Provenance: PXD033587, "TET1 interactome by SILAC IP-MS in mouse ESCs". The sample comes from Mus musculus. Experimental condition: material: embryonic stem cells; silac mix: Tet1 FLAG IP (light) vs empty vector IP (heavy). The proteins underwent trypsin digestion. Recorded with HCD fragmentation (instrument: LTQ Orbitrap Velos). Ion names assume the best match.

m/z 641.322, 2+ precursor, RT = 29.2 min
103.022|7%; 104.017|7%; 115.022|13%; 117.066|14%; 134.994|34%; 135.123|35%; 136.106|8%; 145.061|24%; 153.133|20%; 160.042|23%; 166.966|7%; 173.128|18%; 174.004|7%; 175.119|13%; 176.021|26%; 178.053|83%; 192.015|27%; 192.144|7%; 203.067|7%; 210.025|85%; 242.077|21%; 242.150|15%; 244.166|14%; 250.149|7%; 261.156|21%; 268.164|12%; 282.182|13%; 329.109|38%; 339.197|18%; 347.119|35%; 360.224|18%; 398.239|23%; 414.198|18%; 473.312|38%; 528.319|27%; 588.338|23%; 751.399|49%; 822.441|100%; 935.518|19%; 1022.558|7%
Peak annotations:
y1 +K[+6.0201]	153.133
y3 +GE	339.197
y4 +K[+6.0201]	473.312
y5 +D	588.338
y6 +Y	751.399
y7 +A	822.441
y8 +I	935.518
y9 +S	1022.558
b2 +GS	145.061
b4 +DS	347.119
y1-18	135.123
y1-17	136.106
b3-18	242.077
b4-18	329.109
a2	117.066
int. K[+6.0201]G	192.144
int. SD	203.067
int. DK[+6.0201]	250.149
Call: GSDSIAYDK[+6.0201]GEK[+6.0201] (firm, 99%)
PTMs: a heavy SILAC label on K9 and a heavy SILAC label on K12 | Bond coverage: 9 of 11 | Taxon: Mus musculus | Order taken from the database: G1-S2, G10-E11